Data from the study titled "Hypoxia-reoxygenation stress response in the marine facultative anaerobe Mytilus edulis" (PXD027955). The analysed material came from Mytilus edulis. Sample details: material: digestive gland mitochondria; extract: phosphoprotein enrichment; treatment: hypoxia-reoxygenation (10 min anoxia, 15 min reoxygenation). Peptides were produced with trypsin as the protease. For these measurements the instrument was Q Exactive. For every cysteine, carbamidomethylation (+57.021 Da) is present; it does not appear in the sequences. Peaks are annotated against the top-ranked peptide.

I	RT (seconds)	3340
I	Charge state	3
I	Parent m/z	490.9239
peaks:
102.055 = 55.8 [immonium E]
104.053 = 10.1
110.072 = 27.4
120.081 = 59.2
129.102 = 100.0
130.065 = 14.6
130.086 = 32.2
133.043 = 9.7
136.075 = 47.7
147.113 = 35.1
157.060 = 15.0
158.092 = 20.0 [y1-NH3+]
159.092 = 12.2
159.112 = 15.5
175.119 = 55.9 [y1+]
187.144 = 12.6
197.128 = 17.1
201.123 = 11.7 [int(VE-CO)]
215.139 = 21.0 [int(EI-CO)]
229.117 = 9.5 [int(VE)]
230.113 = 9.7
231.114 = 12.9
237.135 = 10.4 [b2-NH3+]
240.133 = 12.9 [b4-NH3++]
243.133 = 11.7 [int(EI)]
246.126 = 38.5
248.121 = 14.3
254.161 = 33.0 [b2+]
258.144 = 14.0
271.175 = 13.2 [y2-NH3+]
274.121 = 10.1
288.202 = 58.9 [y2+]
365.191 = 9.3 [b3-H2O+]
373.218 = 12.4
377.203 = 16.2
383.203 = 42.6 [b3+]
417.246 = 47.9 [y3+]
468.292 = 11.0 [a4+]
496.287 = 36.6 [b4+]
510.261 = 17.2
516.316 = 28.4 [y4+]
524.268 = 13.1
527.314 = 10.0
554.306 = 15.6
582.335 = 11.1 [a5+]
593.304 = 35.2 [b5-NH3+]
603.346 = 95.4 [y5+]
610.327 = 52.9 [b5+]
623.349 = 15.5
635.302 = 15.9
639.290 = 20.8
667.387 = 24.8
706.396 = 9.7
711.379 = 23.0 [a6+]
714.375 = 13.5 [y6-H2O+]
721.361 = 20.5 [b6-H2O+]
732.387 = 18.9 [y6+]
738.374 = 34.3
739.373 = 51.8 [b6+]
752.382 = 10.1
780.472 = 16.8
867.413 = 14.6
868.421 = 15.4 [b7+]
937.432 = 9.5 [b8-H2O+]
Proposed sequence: RPEINEESVELR
Match confidence: firm
Elemental formula: C61H103N19O23; Theoretical neutral mass: 1469.7474 Da; Intensity explained: 53%; Cleavages seen: 10 of 11; Species: Mytilus edulis; Observed mass: 1469.750 Da